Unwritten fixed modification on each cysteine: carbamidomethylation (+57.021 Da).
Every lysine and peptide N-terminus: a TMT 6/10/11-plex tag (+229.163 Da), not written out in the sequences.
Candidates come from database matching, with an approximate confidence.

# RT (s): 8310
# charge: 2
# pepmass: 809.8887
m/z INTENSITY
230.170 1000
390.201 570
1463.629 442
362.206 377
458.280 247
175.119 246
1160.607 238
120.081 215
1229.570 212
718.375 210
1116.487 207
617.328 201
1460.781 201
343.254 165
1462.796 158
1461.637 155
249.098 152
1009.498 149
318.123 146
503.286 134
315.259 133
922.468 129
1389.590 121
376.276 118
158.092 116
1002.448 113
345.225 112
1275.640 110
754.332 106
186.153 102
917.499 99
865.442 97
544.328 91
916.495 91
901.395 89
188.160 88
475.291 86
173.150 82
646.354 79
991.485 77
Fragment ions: 175.119: y1+ +R; 754.332: y6+; 901.395: y7+ +F; 1002.448: y8+ +T; 1116.487: y9+ +N; 1229.570: y10+ +I; 390.201: b1+ +C; 503.286: b2+ +I; 617.328: b3+ +N; 718.375: b4+ +T; 865.442: b5+ +F; 922.468: b6+ +G; 1009.498: b7+ +S; 158.092: y1-NH3+; 318.123: y2-NH3+; 991.485: b7-H2O+; 362.206: a1+; 475.291: a2+; 120.081: Imm-F; 230.170: tag ion
Assignment: CINTFGSFQCR
Estimated confidence: 0.99
Calculated mass: 1617.7595 Da; Mass error: +2.1 ppm; Intensity explained: 60%; Cleavages seen: 8 of 10; From protein: Fibrillin-1 (FBN1, P35555); Residues: 1622-1632; Organism: Homo sapiens; Measured neutral mass: 1617.763 Da; Residues whose order the peaks leave open: F8-C10

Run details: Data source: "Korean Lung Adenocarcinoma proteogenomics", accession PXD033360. Sampled organism(s): Homo sapiens. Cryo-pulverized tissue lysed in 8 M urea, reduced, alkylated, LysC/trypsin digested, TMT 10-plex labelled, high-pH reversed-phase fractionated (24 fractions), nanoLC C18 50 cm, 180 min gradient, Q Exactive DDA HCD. The digest was prepared with trypsin. Run on Q Exactive, fragmented with HCD.